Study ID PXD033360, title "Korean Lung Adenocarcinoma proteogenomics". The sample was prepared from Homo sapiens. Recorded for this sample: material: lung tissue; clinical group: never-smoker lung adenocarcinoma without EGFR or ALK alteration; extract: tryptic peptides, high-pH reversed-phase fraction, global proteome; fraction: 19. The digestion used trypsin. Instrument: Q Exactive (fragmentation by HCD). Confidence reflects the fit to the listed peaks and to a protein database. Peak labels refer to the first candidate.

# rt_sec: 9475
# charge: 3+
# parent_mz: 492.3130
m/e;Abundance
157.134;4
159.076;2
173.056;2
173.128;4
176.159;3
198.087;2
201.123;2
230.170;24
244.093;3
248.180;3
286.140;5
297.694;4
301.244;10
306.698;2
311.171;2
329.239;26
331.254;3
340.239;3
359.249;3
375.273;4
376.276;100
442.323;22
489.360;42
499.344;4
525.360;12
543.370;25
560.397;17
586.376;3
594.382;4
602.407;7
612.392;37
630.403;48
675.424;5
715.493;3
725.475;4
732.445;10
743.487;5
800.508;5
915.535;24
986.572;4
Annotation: 173.056 internal-GD, 173.128 internal-SL-CO, 201.123 internal-SL, 230.170 intact tag, 244.093 internal-GDA, 286.140 internal-LGD, 301.244 a1+, 329.239 b1+, 359.249 y1-NH3+, 376.276 y1+, 442.323 b2+, 489.360 y2+, 525.360 b3-H2O+, 543.370 b3+, 560.397 y3+, 602.407 a4+, 612.392 b4-H2O+, 630.403 b4+, 675.424 y4+, 715.493 a5+, 725.475 b5-H2O+, 732.445 y5+, 743.487 b5+, 800.508 b6+, 915.535 b7+, 986.572 b8+
Top hit: (tmt)-VLTSLGDAIK(tmt)
Estimated confidence: 99%
Elemental formula: C61[13C]8H121N13[15N]2O19
Mass error: -0.0 ppm
Share of listed intensity explained: 91%
From protein: Hemoglobin subunit gamma-2 (HBG2, P69892)
Precursor neutral mass: 1473.917 Da
Order not shown by the fragments: none